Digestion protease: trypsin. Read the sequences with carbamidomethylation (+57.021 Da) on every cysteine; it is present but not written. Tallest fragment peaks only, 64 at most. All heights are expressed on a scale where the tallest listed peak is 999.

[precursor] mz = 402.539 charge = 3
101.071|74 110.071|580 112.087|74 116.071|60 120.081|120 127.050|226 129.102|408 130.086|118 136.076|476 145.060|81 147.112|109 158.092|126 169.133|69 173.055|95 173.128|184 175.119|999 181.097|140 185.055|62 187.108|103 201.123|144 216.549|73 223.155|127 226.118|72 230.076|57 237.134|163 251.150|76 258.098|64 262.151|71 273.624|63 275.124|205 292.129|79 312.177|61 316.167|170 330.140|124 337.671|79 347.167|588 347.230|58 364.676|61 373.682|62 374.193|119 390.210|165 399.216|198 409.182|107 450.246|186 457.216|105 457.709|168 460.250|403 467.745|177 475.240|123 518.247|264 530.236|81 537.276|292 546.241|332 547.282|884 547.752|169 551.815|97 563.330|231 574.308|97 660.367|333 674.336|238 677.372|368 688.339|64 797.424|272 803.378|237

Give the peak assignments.
immonium H = 110.07 | immonium R-17 = 112.09 | a2 = 145.06 | y1-17 = 158.09 | b2 = 173.06 | int(IS-28) = 173.13 | y1 = 175.12 | int(IS) = 201.12 | int(HI-28) = 223.16 | int(VH) = 237.13 | int(HI) = 251.15 | b5^2 = 273.62 | int(HH) = 275.12 | y3-17 = 330.14 | y3 = 347.17 | b7-18^2 = 364.68 | b7^2 = 373.68 | int(VHH) = 374.19 | y7-18^2 = 390.21 | y7^2 = 399.22 | b4 = 409.18 | y4 = 460.25 | y8^2 = 467.75 | int(HHIS) = 475.24 | a5 = 518.25 | b5 = 546.24 | y5 = 547.28 | y6 = 660.37 | y7 = 797.42

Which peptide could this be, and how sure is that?
GDVHHISIGDR
Probability correct: 0.99

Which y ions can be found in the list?
y1, y3, y4, y5, y6, y7 and y8.

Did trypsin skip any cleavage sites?
Zero missed sites.

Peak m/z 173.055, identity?
The ion at m/z 173.055 is b2, corresponding to the first 2 residues (GD), charge 1+.